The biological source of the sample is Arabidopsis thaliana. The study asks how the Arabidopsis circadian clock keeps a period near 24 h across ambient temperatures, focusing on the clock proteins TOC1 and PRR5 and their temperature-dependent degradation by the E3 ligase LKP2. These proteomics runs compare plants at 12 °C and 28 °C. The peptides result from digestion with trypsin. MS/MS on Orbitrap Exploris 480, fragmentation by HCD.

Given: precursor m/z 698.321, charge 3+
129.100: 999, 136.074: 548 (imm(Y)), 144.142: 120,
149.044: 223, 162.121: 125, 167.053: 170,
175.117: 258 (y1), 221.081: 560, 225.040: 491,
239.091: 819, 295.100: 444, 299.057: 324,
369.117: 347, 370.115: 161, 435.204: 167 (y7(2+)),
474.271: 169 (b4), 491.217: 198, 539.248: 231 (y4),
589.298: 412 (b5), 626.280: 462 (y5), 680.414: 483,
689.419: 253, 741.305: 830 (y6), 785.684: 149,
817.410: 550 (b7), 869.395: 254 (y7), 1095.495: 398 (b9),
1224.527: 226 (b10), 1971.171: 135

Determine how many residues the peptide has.
Residue count: 17.

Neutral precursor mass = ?
(m/z − 1.00728) × 3 = 2091.941 Da.

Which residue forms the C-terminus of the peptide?
Arginine (R).

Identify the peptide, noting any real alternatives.
RIGFDLDYDEKDSSYNR (very strong, 99%)